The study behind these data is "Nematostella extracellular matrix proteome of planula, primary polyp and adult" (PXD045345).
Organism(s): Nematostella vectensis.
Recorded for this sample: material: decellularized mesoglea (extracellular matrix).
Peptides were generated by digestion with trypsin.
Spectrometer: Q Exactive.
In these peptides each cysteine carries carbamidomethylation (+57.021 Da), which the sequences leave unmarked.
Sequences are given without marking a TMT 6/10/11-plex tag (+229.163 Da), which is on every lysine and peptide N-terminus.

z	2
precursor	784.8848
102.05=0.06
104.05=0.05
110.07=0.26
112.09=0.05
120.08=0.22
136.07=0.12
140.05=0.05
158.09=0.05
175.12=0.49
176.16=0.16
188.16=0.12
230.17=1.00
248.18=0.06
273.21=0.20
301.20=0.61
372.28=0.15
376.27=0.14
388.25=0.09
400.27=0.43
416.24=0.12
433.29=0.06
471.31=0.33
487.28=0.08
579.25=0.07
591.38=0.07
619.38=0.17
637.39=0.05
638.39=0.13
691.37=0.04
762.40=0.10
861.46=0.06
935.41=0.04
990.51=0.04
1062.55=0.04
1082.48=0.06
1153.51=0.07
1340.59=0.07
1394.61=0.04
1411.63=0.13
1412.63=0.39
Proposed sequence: WAFGAVEAMSDR
Confidence: near certain
Modifications: only the fixed ones
Error: -6.7 ppm
Intensity explained: 41%
Backbone bonds with an ion: 8 of 11
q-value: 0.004
Species: Nematostella vectensis
Precursor neutral mass: 1567.755 Da
Termini: one end was not made by the enzyme
Peaks accounted for: 230.17 [cleaved tag]; 175.12 [y_1+]; 120.08 [immonium F]; 416.24 [b_1+]; 762.40 [b_5+]; 388.25 [a_1+]; 487.28 [b_2+]; 579.25 [y_5+]; 1153.51 [y_11+]; 102.05 [immonium E]; 1082.48 [y_10+]; 861.46 [b_6+]; 104.05 [immonium M]; 158.09 [y_1-NH3+]; 112.09 [immonium R-NH3]; 691.37 [b_4+]; 990.51 [b_7+]; 935.41 [y_9+]